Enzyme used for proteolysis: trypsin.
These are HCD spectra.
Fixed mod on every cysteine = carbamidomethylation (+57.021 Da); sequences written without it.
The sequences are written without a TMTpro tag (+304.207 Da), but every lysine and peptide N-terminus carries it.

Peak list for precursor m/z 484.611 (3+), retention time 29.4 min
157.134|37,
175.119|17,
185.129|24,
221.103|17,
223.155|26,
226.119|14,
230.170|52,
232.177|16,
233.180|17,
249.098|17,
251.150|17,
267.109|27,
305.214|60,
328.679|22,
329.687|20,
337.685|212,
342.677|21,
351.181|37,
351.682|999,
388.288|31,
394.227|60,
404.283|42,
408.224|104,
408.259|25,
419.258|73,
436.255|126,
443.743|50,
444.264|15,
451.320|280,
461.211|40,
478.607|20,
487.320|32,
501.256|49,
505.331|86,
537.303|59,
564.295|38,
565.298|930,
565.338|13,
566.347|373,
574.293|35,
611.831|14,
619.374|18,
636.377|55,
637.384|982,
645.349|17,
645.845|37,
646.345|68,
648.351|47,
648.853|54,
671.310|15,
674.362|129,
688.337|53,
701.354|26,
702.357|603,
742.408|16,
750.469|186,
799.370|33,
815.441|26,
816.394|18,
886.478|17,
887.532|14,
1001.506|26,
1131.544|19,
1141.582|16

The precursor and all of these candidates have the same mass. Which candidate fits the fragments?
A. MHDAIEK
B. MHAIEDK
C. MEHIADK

C fits best.

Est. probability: 99%
Annotation:
157.134  int(IA-CO)
185.129  int(IA)
223.155  int(HI-CO)
249.098  int(EH-H2O)
251.150  int(HI)
267.109  int(EH)
305.214  whole tag
342.677  b3-H2O(2+)
351.682  b3(2+)
408.224  b4(2+)
408.259  a1
436.255  b1
443.743  b5(2+)
444.264  y5(2+)
451.320  y1
478.607  precursor-H2O(3+)
501.256  b6(2+)
537.303  a2
565.298  b2
566.347  y2
619.374  y3-H2O
637.384  y3
674.362  a3
702.357  b3
750.469  y4
815.441  b4
886.478  b5
887.532  y5
1001.506  b6